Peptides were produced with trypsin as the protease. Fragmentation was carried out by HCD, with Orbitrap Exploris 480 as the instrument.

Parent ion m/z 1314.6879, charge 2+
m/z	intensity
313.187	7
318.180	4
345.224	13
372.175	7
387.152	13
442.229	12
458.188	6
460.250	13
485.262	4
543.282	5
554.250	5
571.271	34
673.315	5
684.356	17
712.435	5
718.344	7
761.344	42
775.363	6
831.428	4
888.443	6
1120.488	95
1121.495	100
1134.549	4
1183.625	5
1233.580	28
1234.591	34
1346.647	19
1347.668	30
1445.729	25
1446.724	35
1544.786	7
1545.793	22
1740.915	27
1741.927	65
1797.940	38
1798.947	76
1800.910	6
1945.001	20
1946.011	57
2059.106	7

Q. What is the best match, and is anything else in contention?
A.
1. IAQEEIFGPVVVIIPFDGEDDAVR 90%

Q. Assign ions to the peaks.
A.
- b3, 313.187
- internal IFG, 318.180
- y3, 345.224
- internal EEI, 372.175
- internal QEE, 387.152
- b4, 442.229
- internal AQEE, 458.188
- y4, 460.250
- b5-NH3, 554.250
- b5, 571.271
- b6, 684.356
- y7, 761.344
- b7, 831.428
- b8, 888.443
- y10, 1120.488
- y10 M+1, 1121.495
- b11, 1183.625
- y11, 1233.580
- y11 M+1, 1234.591
- y12, 1346.647
- y13, 1445.729
- y13 M+1, 1446.724
- y14, 1544.786
- y16, 1740.915
- y17, 1797.940
- y17 M+1, 1798.947
- y18, 1945.001

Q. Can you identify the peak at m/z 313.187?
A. The ion b3 accounts for m/z 313.187: the first 3 residues (IAQ), charge 1+.

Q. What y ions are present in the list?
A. y3, y4, y7, y10, y11, y12, y13, y14, y16, y17 and y18.

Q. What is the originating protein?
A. aldehyde dehydrogenase (NAD(+)) (Pden_3211, A1B6Z8), residues 380 to 403.

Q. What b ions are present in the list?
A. b3, b4, b5, b6, b7, b8 and b11.